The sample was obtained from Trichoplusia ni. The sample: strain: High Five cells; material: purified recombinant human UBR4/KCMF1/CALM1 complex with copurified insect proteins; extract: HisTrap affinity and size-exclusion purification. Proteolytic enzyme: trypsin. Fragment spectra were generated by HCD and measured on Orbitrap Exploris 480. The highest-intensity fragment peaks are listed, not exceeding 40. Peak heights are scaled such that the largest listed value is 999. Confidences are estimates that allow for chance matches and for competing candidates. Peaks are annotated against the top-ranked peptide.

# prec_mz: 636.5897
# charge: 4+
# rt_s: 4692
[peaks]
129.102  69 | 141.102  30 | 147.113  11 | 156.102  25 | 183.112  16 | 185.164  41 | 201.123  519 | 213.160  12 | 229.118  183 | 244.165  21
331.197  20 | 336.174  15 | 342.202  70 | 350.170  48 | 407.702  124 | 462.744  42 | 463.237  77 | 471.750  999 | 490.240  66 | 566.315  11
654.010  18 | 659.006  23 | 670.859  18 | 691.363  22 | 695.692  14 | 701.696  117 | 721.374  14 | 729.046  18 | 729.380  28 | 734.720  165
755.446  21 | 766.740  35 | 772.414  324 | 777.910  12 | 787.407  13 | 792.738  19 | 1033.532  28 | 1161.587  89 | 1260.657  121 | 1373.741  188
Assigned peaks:
147.113,y1 +K
244.165,y2 +P
471.750,y7^2
670.859,y11^2
566.315,y14^3 +RSL
659.006,y16^3 +YD
701.696,y17^3 +Q
734.720,y18^3 +V
772.414,y19^3 +L
229.118,b2 +DI
342.202,b3 +L
129.102,y1-H2O
462.744,y7-H2O^2
463.237,y7-NH3^2
201.123,a2
185.164,internal LV-CO
213.160,internal LV
Peptide call: DILVQYDRSLLVADPRRC(cam)EPK (highly likely, 90%)
Theoretical neutral mass: 2542.3326 Da; Explained intensity: 73%; Bond coverage: 9 of 20; Protein match: Small ribosomal subunit protein uS9 (LOC113500369, A0A7E5W8Z9); Protein positions: 122-142; Species: Trichoplusia ni; Neutral mass: 2542.330 Da